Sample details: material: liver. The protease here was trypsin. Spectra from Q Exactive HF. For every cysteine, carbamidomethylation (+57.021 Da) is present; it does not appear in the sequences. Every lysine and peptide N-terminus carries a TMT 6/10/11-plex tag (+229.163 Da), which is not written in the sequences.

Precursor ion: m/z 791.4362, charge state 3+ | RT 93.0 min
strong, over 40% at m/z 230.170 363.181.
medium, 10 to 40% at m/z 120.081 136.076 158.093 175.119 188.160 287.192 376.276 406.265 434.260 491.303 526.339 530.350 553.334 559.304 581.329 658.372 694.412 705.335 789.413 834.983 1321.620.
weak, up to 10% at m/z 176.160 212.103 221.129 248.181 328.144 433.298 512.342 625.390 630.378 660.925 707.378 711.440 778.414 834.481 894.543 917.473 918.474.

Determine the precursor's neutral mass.
Mass (neutral) 2371.287 Da, computed as (m/z − 1.00728) × 3.

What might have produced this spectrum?
  GFFIKPTVFGDVQDGMR: 99%

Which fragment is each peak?
- whole tag, 230.170
- y(3), 363.181
- imm. F, 120.081
- y(1), 175.119
- b(3), 581.329
- y(6), 705.335
- b(2), 434.260
- b(5)^2+, 526.339
- a(3), 553.334
- y(12), 1321.620
- a(2), 406.265
- b(4), 694.412
- b(1), 287.192
- b(11)^2+ isotope, 834.983
- y(1)-NH3, 158.093
- b(11)^2+, 834.481
- b(7)^2+, 625.390

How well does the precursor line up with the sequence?
Calc. m/z 791.4327, error +4.4 ppm.

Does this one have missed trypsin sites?
No missed cleavages.

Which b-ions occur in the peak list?
b1, b2, b3, b4, b5, b7 and b11.